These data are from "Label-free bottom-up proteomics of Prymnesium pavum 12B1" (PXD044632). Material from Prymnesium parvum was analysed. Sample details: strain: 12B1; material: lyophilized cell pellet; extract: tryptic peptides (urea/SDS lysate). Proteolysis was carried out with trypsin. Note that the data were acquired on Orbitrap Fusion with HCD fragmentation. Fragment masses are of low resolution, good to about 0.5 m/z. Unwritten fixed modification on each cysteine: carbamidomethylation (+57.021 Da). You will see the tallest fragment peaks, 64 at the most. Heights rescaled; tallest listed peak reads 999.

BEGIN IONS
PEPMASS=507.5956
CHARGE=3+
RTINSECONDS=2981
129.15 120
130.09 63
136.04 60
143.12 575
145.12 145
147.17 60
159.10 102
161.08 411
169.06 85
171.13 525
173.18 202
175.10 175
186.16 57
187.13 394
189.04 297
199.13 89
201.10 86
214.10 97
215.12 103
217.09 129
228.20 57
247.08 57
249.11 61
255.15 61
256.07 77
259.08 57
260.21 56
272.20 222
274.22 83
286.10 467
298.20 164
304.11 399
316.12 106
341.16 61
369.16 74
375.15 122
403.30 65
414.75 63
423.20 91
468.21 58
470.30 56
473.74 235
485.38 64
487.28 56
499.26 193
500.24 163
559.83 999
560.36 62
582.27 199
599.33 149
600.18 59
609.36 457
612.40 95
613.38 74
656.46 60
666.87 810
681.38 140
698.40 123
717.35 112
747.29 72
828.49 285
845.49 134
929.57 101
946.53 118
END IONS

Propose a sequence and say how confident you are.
{"STDVTATFVNGRPR": "99%"}

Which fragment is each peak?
{"y1+ +R": 175.10, "y2+ +P": 272.20, "y4+ +GR": 485.38, "y5+ +N": 599.33, "y6+ +V": 698.40, "y7+ +F": 845.49, "y7++": 423.20, "y8+ +T": 946.53, "y8++": 473.74, "y10++ +TA": 559.83, "y11++ +V": 609.36, "y12++ +D": 666.87, "y13++ +T": 717.35, "b2+ +ST": 189.04, "b3+ +D": 304.11, "y2-NH3+": 255.15, "y4-NH3+": 468.21, "y5-NH3+": 582.27, "y6-NH3+": 681.38, "b2-H2O+": 171.13, "b3-H2O+": 286.10, "a2+": 161.08, "a4+": 375.15, "y5+ isotope": 600.18}

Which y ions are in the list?
y1, y2, y4, y5, y6, y7, y8, y10, y11, y12 and y13.

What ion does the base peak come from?
That peak, m/z 559.83, is y10++: the last 10 residues (TATFVNGRPR), charge 2+.